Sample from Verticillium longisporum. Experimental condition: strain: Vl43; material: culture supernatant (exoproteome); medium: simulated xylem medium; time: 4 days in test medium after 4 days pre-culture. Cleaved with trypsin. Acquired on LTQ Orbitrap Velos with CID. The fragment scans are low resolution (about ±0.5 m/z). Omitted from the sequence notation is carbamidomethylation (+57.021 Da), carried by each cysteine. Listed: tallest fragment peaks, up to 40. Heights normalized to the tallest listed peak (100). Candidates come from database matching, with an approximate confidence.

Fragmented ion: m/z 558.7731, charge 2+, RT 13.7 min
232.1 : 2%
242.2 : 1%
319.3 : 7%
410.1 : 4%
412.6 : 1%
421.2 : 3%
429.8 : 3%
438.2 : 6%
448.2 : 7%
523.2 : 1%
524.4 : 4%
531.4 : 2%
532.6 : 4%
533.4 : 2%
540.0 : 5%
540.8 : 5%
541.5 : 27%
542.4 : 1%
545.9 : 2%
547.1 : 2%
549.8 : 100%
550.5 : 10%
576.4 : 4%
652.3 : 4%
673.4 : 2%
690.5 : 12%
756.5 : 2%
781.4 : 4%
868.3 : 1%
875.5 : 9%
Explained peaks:
- 232.1: y2
- 319.3: y3
- 448.2: y4
- 576.4: y5
- 690.5: y6
- 875.5: y8
- 438.2: y8++
- 242.2: b2
- 541.5: b5
- 673.4: y6-NH3
- 524.4: b5-NH3
- 652.3: b6-NH3
- 781.4: b7-NH3
- 549.8: precursor-H2O++
- 542.4: b5 isotope
Peptide call: QLGQNQESGR (prob. 0.99)
Modifications: none; Chemical formula: C43H73N17O18; Theoretical neutral mass: 1115.5319 Da; Mass error: -0.3 ppm; Stretches of unproven order: Q1-L2, G3-Q4, G9-R10